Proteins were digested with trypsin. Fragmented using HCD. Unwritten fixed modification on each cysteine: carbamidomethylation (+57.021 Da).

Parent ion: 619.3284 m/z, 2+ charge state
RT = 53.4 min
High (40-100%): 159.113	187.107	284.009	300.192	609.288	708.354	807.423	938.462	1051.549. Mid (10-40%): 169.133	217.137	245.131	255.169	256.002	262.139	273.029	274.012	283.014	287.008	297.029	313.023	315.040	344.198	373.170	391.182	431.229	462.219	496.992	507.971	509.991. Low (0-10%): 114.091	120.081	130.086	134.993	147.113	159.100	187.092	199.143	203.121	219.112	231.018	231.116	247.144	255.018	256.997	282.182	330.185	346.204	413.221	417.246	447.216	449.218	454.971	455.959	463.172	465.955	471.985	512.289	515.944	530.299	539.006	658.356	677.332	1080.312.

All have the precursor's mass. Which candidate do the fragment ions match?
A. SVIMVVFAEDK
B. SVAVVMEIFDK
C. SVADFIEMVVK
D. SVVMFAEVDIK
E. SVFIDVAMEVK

Which one? A, SVIMVVFAEDK.

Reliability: very strong, 99%
Assigned peaks: imm. F = 120.081, y1-NH3+ = 130.086, y1+ = 147.113, a2+ = 159.113, b2+ = 187.107, int. VV = 199.143, int. MV-CO = 203.121, int. IM-CO = 217.137, int. FA = 219.112, int. MV = 231.116, int. IM = 245.131, int. VF = 247.144, y2+ = 262.139, b3-H2O+ = 282.182, b3+ = 300.192, int. MVV = 330.185, int. VIM = 344.198, y3-H2O+ = 373.170, y3+ = 391.182, b4-H2O+ = 413.221, int. VVFA = 417.246, b4+ = 431.229, y4+ = 462.219, b5-H2O+ = 512.289, b5+ = 530.299, y5+ = 609.288, y6+ = 708.354, y7+ = 807.423, y8+ = 938.462, y9+ = 1051.549